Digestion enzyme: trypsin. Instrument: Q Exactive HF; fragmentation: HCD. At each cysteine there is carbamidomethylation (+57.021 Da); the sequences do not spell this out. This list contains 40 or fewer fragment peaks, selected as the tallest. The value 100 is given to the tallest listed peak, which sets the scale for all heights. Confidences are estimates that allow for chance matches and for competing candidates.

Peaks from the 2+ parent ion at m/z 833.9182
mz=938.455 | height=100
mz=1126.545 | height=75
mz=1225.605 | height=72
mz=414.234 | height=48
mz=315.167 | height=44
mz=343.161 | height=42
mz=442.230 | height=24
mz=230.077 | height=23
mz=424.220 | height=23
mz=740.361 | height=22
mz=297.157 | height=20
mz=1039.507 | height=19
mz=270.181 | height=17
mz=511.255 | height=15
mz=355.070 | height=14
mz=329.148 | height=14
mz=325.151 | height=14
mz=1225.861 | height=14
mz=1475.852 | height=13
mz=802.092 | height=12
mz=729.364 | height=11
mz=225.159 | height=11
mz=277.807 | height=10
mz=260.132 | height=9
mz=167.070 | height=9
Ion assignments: 424.220 -> y3+ +YNK, 740.361 -> y7+, 938.455 -> y9+ +PT, 1039.507 -> y10+ +T, 1126.545 -> y11+ +S, 1225.605 -> y12+ +V, 230.077 -> b3+ +GDG, 343.161 -> b4+ +L, 442.230 -> b5+ +V, 511.255 -> y10-H2O++, 325.151 -> b4-H2O+, 315.167 -> a4+, 414.234 -> a5+, 270.181 -> int(GLV)
Match: GDGLVVSTPTGSTAYNK [0.99]
Modifications: none
Formula: C71H115N19O27
Mass error: +0.5 ppm
Matched intensity: 79%
Bond coverage: 8 of 16
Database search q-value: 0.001